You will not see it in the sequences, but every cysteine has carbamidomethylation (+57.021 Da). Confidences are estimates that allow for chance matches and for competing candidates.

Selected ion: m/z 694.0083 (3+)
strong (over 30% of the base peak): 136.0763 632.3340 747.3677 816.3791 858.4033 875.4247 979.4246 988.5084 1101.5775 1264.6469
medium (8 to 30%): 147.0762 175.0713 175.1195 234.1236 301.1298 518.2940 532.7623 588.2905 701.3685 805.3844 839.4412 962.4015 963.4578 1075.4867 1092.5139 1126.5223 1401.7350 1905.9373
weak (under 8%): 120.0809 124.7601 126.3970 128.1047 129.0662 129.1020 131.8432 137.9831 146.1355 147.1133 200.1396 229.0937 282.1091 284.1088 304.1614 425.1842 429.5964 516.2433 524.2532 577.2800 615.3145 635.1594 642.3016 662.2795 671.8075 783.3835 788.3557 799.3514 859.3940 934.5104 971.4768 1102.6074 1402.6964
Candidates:
  SSNNLYHYILQDNTIER [99%]
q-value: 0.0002 | Source protein: Protein bark beetle isoform X1 (LOC113497470, A0A7E5VX16) | Position in protein: 1491-1507 | Neutral mass: 2079.003 Da
Peak identities: 136.0763 (Imm-Y) | 147.0762 (a2) | 175.0713 (b2) | 175.1195 (y1) | 229.0937 (int(NN)) | 301.1298 (int(YH)) | 304.1614 (y2) | 516.2433 (b5) | 518.2940 (y4) | 577.2800 (int(LYHY)) | 615.3145 (y5-NH3) | 632.3340 (y5) | 662.2795 (b6-NH3) | 701.3685 (y11 2+) | 747.3677 (y6) | 799.3514 (b7-NH3) | 816.3791 (b7) | 839.4412 (y13 2+) | 858.4033 (y7-NH3) | 875.4247 (y7) | 962.4015 (b8-NH3) | 971.4768 (y8-NH3) | 979.4246 (b8) | 988.5084 (y8) | 1075.4867 (b9-NH3) | 1092.5139 (b9) | 1101.5775 (y9) | 1264.6469 (y10) | 1401.7350 (y11) | 1905.9373 (y15)

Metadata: The study covers Spodoptera frugiperda and Trichoplusia ni. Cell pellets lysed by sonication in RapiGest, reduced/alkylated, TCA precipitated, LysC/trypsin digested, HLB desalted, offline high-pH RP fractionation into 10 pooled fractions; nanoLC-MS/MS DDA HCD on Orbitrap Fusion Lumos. Cleaved with trypsin. The software merged each recognised isotope cluster into one peak at charge 1.